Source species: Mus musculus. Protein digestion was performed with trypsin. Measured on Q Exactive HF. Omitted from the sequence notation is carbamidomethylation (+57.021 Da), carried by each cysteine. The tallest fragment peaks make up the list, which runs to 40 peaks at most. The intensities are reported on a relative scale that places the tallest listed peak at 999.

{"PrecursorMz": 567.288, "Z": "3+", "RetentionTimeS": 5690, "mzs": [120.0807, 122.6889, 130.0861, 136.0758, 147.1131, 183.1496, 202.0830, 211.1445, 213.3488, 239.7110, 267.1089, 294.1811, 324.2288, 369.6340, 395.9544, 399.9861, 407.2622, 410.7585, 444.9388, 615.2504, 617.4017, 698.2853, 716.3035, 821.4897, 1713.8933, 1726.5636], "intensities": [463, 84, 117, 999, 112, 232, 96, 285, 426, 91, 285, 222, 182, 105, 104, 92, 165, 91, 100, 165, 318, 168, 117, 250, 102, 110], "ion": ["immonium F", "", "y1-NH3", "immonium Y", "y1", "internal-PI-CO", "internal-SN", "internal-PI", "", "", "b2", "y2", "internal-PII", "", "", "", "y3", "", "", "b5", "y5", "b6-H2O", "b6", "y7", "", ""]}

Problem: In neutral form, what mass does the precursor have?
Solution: That works out to 1698.842 Da: (m/z − 1.00728) × 3.

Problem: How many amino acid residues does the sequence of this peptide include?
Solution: Its length is 14 residues.

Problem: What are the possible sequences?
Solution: {"HEFSNTYGFPIIFK": 0.99}

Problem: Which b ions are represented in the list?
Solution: b2, b5 and b6.